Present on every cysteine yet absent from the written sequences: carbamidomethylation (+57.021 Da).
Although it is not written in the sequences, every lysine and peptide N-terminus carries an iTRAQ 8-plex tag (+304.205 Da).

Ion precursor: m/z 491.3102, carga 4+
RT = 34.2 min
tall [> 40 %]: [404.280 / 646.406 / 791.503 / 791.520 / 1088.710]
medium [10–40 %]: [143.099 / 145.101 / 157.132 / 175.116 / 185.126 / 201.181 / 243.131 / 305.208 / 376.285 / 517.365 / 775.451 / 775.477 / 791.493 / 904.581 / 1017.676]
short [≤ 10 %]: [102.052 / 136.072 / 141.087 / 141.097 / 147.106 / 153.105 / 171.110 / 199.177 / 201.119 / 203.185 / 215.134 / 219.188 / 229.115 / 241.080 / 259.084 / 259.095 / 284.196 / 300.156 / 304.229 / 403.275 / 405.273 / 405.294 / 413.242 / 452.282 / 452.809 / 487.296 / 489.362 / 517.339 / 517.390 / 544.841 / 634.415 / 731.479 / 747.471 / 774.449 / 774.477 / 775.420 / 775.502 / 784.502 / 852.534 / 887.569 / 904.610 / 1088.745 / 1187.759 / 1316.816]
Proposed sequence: VLEEVALIPSKR
Chance of being right: 99%
Chemical formula: C75[13C]14H156N22[15N]2O24 | Calculated monoisotopic mass: 1961.2135 Da | Error: -0.9 ppm | Intensity explained: 54%
Peaks accounted for: 157.132 [internal-AL-CO], 171.110 [internal-VA], 175.116 [y1], 185.126 [internal-AL], 243.131 [internal-LE], 284.196 [internal-VAL], 300.156 [internal-EVA], 376.285 [a1], 404.280 [b1], 413.242 [internal-EVAL], 489.362 [a2], 517.365 [b2], 646.406 [b3], 774.477 [y4-NH3], 775.451 [b4], 791.503 [y4], 887.569 [y5-NH3], 904.581 [y5], 1017.676 [y6], 1088.710 [y7], 1187.759 [y8], 1316.816 [y9]

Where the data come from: This one is from Arachis hypogaea. The sample: run type: fraction series; material: shell; extract: high-pH reversed-phase peptide fraction; itraq channels: mixed treatment conditions. Protease: trypsin. The mass spectrometer used for acquisition was TripleTOF 5600.